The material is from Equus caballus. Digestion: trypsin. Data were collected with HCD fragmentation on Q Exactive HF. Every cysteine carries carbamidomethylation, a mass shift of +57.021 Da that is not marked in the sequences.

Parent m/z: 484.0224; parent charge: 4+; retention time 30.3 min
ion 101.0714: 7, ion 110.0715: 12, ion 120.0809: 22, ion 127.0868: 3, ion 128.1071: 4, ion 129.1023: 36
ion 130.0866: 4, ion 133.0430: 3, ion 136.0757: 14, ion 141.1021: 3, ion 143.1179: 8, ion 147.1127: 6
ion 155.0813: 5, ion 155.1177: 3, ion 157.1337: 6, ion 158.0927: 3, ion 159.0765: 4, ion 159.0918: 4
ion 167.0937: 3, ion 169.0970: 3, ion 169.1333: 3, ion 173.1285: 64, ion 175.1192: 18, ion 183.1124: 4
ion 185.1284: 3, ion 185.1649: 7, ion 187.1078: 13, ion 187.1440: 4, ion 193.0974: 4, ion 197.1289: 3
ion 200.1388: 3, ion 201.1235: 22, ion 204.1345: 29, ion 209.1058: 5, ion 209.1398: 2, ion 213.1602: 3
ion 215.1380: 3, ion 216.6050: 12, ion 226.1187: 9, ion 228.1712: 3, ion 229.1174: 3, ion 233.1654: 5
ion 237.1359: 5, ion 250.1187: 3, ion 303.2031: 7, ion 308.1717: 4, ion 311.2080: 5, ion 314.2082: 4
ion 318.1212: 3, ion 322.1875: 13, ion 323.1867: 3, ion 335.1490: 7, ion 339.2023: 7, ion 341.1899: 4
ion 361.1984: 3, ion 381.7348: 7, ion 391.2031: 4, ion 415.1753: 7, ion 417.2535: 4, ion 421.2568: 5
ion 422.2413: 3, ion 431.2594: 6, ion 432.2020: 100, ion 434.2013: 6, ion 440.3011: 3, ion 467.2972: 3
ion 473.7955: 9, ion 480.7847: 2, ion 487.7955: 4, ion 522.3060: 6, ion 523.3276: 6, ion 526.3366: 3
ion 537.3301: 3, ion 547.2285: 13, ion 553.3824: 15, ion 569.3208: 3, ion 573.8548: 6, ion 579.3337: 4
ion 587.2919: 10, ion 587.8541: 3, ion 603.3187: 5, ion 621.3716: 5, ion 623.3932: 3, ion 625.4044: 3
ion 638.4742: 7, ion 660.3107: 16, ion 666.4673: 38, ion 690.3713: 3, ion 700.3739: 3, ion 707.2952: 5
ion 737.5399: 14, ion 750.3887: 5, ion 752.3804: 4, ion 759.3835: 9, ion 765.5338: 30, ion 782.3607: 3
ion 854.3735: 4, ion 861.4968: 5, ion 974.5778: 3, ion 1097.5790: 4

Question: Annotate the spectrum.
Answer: 175.1192 (y1); 335.1490 (y2); 432.2020 (y3); 216.6050 (y3^2); 547.2285 (y4); 660.3107 (y5); 759.3835 (y6); 1097.5790 (y10); 201.1235 (b2); 314.2082 (b3); 522.3060 (b5); 621.3716 (b6); 587.8541 (b12^2); 158.0927 (y1-NH3); 318.1212 (y2-NH3); 415.1753 (y3-NH3); 183.1124 (b2-H2O); 579.3337 (b12-NH3^2); 173.1285 (a2); 226.1187 (int PGA); 308.1717 (int AHV); 322.1875 (int IAH); 339.2023 (int PGAI); 421.2568 (int VIAH); 110.0715 (Imm-H); 133.0430 (Imm-C(cam))

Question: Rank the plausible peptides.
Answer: TVIAHVSKPGAIVLDPCR
Chance of being right: 0.99

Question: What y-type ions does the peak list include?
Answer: y1, y2, y3, y4, y5, y6 and y10.

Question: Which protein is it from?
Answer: Low-density lipoprotein receptor-related protein 2 (LRP2, F6ZGI6), residues 2507 to 2524.

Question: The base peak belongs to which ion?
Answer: Ion: y3. m/z: 432.2020. Corresponds to the last 3 residues (PCR), charge 1+.

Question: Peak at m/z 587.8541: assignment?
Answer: m/z 587.8541 is identified as b12^2, representing the first 12 residues (TVIAHVSKPGAI), charge 2+.